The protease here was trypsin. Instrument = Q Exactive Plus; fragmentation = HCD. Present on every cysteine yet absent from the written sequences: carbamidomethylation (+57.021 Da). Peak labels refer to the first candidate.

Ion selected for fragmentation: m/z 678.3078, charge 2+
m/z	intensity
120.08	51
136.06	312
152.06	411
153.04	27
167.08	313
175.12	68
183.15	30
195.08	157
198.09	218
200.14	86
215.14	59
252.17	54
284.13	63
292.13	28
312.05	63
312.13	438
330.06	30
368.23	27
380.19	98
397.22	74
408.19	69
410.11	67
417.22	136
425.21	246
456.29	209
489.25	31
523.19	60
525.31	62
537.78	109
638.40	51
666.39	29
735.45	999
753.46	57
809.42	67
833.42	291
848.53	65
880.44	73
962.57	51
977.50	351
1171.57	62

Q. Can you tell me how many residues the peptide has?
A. The peptide has 12 residues.

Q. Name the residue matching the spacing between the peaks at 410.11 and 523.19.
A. The separation is 113.08, consistent with leucine or isoleucine (L/I) at residue mass 113.08.

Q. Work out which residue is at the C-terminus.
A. R, arginine.

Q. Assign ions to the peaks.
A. 735.45 (y7-H3PO4); 312.13 (b4-H3PO4); 833.42 (y7); 425.21 (b5-H3PO4); 198.09 (b3-H3PO4); 456.29 (y4); 417.22 (y7++); 175.12 (y1); 410.11 (b4); 848.53 (y8-H3PO4); 525.31 (y5-H3PO4); 523.19 (b5); 638.40 (y6-H3PO4); 962.57 (y9-H3PO4); 368.23 (y7-H3PO4++)

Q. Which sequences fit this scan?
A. S[Phospho]AGNIPLS[Phospho]PLAR
Assignment confidence: 0.99
Not ruled out: none in contention

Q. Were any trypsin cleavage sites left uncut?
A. No missed sites.

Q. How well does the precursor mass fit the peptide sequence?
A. By calculation the m/z is 678.3096, which means an error of -2.7 ppm.